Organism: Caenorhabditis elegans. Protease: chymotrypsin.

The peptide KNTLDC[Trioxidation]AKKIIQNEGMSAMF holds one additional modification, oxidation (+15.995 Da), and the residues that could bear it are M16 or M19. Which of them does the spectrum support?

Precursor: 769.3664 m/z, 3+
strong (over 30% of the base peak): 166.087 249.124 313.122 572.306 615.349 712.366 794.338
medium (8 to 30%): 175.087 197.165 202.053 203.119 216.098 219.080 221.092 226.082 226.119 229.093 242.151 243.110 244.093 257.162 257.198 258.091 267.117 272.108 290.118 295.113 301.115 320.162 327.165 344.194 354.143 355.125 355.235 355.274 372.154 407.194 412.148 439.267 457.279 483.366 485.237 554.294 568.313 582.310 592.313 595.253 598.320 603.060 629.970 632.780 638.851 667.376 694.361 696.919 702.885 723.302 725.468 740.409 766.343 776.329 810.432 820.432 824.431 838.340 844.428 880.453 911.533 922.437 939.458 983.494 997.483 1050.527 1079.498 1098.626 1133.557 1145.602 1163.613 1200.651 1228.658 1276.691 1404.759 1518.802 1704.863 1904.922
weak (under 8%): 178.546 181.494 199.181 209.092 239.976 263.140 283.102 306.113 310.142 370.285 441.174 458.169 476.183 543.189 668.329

There is a fit between y2 at 313.122 and b18^2 at 997.483 and M19, and none between y2 at 313.122 and b18^2 at 997.483 and M16. The answer is M19, corresponding to KNTLDC[Trioxidation]AKKIIQNEGMSAM[Oxidation]F.

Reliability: probable, 90%
Explained peaks: b5 (572.31), y2-CH4SO (249.12), y2 (313.12), b7 (794.34), y1 (166.09), b10 (1163.61), b15-NH3^2 (844.43), b15 (1704.86), internal KK (257.20), b9 (1050.53), internal MS (219.08), b17-H2O (1904.92), internal NEG (301.12), internal NE (244.09), b11 (1276.69), internal IQ (242.15), b7-H2O (776.33), y3-CH4SO (320.16), internal NT (216.10), b4 (457.28), b10^2 (582.31), a7 (766.34), b6 (723.30), b4-H2O (439.27), y4-CH4SO (407.19), b3 (344.19), b2-NH3 (226.12), b10-H2O (1145.60), b5-H2O (554.29), y8-CH4SO (838.34), b14^2 (824.43), b18^2 (997.48), b8 (922.44), internal QNE (372.15), b11^2 (638.85), internal IIQ (355.24), b12^2 (702.89), y2-H2O (295.11), internal NE-H2O (226.08), b3-NH3 (327.17), internal QNE-H2O (354.14), b13 (1518.80), b12 (1404.76), internal MSA-H2O (272.11), y6-CH4SO (595.25), internal IQNE (485.24), internal KKII (483.37), internal KII (355.27), internal QN (243.11), internal MSA (290.12), internal NEG-H2O (283.10), internal SAM[Oxidation] (306.11), internal KKI (370.29)